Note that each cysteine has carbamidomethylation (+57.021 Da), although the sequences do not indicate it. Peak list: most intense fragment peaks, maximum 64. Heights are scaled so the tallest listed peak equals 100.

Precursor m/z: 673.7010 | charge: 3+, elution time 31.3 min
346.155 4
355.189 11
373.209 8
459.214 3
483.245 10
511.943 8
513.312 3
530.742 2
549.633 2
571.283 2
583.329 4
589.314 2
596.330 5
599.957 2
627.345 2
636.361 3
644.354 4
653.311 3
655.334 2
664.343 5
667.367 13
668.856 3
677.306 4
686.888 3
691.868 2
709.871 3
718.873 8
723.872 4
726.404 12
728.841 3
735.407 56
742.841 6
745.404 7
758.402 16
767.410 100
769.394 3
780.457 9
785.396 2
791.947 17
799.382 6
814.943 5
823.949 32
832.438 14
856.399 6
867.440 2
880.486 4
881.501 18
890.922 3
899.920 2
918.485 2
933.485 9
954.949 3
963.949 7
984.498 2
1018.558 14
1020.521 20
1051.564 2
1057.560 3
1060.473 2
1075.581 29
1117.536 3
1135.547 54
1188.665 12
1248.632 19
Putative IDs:
1) ASTIIPTM[Oxidation]IGHTIAIHNGR, 99%
PTMs: oxidation on M8
Elemental formula: C87H147N27O26S
Monoisotopic mass: 2018.0731 Da
Share of listed intensity explained: 58%
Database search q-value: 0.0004
Source protein: Small ribosomal subunit protein uS19c (rps19, P56808)
Protein positions: 37-55
Neutral mass: 2018.081 Da
Annotation:
- 767.410: y(14) 2+
- 735.407: y(14)-CH4SO 2+
- 823.949: y(15) 2+
- 1075.581: y(10)
- 881.501: y(8)
- 791.947: y(15)-CH4SO 2+
- 758.402: y(14)-H2O 2+
- 1018.558: y(9)
- 667.367: y(6)
- 1188.665: y(11)
- 483.245: y(4)
- 780.457: y(7)
- 373.209: b(4)
- 718.873: y(13) 2+
- 814.943: y(15)-H2O 2+
- 596.330: y(5)
- 880.486: y(16) 2+
- 653.311: PTM[Oxidation]IGH internal
- 709.871: y(13)-H2O 2+

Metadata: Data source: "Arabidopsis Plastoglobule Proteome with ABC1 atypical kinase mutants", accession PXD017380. Source organism: Arabidopsis thaliana. The sample: strain: Col-0; time: 2.5 weeks growth; medium: soil, 16 hour photoperiod. The proteins underwent trypsin digestion. The mass spectrometer was Q Exactive.